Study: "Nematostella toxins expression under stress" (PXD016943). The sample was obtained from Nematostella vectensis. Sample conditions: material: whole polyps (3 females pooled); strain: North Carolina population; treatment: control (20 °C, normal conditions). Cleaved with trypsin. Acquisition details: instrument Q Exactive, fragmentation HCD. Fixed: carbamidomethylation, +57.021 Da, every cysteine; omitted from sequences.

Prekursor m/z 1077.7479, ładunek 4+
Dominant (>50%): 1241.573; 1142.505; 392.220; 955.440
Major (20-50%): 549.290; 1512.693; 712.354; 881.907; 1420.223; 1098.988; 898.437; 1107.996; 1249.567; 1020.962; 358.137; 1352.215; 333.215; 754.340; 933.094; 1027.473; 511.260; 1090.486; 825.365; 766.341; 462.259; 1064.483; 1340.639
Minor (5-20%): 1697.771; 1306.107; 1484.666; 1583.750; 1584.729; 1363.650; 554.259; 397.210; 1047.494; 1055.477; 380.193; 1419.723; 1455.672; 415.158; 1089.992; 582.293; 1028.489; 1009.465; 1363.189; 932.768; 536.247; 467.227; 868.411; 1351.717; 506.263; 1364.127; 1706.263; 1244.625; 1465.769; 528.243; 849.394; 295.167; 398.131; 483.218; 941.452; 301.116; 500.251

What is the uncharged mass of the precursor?
In daltons, 4306.962, from (m/z − 1.00728) × 4.

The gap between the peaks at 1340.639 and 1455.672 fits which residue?
A residue mass of 115.027, that of aspartate (D), matches the observed gap of 115.033.

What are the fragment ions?
333.215 -> y3, 462.259 -> y4, 549.290 -> y5, 712.354 -> y6, 898.437 -> y7, 1027.473 -> y8, 1142.505 -> y9, 1241.573 -> y10, 1340.639 -> y11, 1455.672 -> y12, 1512.693 -> y13, 1697.771 -> y15, 849.394 -> y15 2+, 1047.494 -> y19 2+, 380.193 -> b3, 467.227 -> b4, 554.259 -> b5, 766.341 -> b7, 1009.465 -> b9, 825.365 -> b15 2+, 881.907 -> b16 2+, 955.440 -> b17 2+, 1020.962 -> b18 2+, 1064.483 -> b19 2+, 1107.996 -> b20 2+, 1249.567 -> b23 2+, 1306.107 -> b24 2+, 932.768 -> b26 3+, 1484.666 -> b28 2+, 536.247 -> b5-H2O, 1055.477 -> b19-H2O 2+, 1098.988 -> b20-H2O 2+, 301.116 -> internal-DQG, 358.137 -> internal-NAGD, 397.210 -> internal-PGEI, 582.293 -> internal-PGEINA, 933.094 -> b26 3+ isotope

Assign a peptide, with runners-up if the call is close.
LEHSSPDSRPDQGENLFMSSPGEINAGDVVDEWYSEVSK, probability 99%

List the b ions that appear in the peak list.
b3, b4, b5, b7, b9, b15, b16, b17, b18, b19, b20, b23, b24, b26 and b28.